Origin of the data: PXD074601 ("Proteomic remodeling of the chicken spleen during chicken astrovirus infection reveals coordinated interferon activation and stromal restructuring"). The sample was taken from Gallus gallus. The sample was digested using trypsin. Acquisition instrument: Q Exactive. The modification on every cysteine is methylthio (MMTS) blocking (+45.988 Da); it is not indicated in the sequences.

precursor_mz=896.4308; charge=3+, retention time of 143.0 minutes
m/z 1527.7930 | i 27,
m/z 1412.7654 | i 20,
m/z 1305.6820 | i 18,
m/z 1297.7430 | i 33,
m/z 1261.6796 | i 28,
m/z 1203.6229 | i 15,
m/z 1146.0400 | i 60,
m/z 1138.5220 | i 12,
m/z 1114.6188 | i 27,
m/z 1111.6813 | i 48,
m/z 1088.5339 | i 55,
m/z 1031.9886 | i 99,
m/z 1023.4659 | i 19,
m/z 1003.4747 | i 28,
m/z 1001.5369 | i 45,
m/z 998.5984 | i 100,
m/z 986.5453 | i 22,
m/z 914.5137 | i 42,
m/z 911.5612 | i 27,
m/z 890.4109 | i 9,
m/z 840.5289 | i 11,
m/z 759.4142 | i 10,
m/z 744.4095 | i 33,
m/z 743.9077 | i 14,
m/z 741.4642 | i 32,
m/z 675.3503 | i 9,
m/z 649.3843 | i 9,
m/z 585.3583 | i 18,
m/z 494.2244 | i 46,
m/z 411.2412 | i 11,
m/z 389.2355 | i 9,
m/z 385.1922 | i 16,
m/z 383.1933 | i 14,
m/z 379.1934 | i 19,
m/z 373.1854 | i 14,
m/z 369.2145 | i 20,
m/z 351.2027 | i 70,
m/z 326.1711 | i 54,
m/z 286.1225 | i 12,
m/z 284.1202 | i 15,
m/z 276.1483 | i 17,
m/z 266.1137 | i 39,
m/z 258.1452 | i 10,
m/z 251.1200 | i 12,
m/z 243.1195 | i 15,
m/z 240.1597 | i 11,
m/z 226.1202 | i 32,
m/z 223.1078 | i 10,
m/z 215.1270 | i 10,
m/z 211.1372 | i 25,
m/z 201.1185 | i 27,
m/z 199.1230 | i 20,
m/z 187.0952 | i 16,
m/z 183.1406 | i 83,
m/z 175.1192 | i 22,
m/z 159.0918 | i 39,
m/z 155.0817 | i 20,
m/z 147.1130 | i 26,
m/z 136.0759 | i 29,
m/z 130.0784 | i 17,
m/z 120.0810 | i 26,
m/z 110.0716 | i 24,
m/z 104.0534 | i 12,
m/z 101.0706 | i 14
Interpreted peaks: 147.1130: y1 +K; 389.2355: y3 +IE; 585.3583: y5 +PV; 741.4642: y6 +R; 840.5289: y7 +V; 911.5612: y8 +A; 998.5984: y9 +S; 1111.6813: y10 +I; 1297.7430: y11 +W; 649.3843: y11^2; 1412.7654: y12 +D; 1527.7930: y13 +D; 1003.4747: y17^2; 1031.9886: y18^2 +G; 1088.5339: y19^2 +L; 1146.0400: y20^2 +D; 284.1202: b3 +EGP; 258.1452: y2-18; 1023.4659: y18-17^2; 266.1137: b3-18; 379.1934: b4-18; 494.2244: b5-18; 890.4109: prec-18^3; 155.0817: GP internal; 326.1711: PID internal; 383.1933: GPID internal; 101.0706: immonium Q; 159.0918: immonium W
Best hit: EGPIDLGSCNQDDWISAVRPVIEK 99%
Precursor mass error: -0.9 ppm
Explained intensity: 52%
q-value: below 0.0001
Precursor neutral mass: 2686.271 Da